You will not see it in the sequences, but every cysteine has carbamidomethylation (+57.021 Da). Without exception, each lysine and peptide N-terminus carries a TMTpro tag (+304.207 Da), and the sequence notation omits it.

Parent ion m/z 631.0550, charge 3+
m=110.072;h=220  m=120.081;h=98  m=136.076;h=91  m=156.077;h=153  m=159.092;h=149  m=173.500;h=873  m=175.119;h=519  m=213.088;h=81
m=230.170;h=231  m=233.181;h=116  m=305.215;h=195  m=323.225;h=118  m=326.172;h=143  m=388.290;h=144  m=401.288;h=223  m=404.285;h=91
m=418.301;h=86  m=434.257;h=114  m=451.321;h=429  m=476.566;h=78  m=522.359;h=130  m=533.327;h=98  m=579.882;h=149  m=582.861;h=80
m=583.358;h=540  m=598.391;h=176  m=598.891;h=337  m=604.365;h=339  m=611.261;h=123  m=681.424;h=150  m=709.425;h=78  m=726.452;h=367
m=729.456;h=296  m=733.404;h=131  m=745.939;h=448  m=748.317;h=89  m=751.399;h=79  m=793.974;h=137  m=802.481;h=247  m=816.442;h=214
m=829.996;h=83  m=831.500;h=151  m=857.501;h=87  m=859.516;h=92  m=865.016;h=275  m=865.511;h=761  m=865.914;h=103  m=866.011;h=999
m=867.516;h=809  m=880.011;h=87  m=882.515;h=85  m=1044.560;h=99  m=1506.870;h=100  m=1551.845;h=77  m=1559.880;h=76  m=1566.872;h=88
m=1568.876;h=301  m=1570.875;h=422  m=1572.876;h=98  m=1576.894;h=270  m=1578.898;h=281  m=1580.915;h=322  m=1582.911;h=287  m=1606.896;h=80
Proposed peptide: EGLEKPVEIIR, 99%
Theoretical neutral mass: 1890.1435 Da; Bonds covered: 8 of 10; Neutral mass: 1890.143 Da
Fragment ions: 175.119 = y1 | 401.288 = y3 | 726.452 = y6 | 579.882 = y7^2 | 729.456 = y10^2 | 434.257 = b1 | 604.365 = b3 | 733.404 = b4 | 583.358 = b5^2 | 681.424 = b7^2 | 745.939 = b8^2 | 802.481 = b9^2 | 709.425 = y6-NH3 | 793.974 = b9-NH3^2 | 326.172 = internal PVE | 305.215 = tag ion

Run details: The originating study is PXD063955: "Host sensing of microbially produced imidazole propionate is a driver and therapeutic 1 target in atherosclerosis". Source species: Mus musculus. Digestion was done with trypsin. Spectra from Orbitrap Fusion, fragmentation method HCD.